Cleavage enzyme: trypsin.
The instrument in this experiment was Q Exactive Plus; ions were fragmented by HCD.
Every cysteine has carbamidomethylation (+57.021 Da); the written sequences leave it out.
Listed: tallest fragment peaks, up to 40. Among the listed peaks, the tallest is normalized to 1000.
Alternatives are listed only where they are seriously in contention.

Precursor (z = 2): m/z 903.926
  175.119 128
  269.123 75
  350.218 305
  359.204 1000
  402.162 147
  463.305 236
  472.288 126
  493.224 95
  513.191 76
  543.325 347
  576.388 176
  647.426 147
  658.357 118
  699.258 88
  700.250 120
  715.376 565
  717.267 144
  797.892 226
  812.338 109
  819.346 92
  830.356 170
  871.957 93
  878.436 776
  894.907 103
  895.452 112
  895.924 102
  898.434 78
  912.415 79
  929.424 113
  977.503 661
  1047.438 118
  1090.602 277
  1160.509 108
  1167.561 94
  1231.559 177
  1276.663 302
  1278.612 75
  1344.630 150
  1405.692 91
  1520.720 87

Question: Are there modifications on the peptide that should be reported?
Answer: No modifications to list.

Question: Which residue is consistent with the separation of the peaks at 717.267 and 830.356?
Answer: A gap of 113.089 fits leucine or isoleucine (L/I), residue mass 113.084.

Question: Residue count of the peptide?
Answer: Number of residues: 17.

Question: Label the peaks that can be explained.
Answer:
| m/z | ion |
|---|---|
| 175.119 | y1 |
| 269.123 | b3-H2O |
| 359.204 | y3 |
| 402.162 | b4 |
| 472.288 | y4 |
| 513.191 | b5-H2O |
| 543.325 | y5 |
| 658.357 | y6 |
| 699.258 | b7-H2O |
| 700.250 | b7-NH3 |
| 715.376 | y7 |
| 717.267 | b7 |
| 812.338 | b8-H2O |
| 830.356 | b8 |
| 878.436 | y8 |
| 929.424 | b9 |
| 977.503 | y9 |
| 1090.602 | y10 |
| 1276.663 | y12 |
| 1405.692 | y13 |
| 1520.720 | y14 |

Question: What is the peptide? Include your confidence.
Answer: ATNDEGEIVYGDAIPSR
Probability: 99%

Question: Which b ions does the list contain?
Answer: b4, b7, b8 and b9.

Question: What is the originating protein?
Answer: Uncharacterized protein (WBGene00113968, A0A2A6BKQ8, Pristionchus pacificus), residues 171 to 187.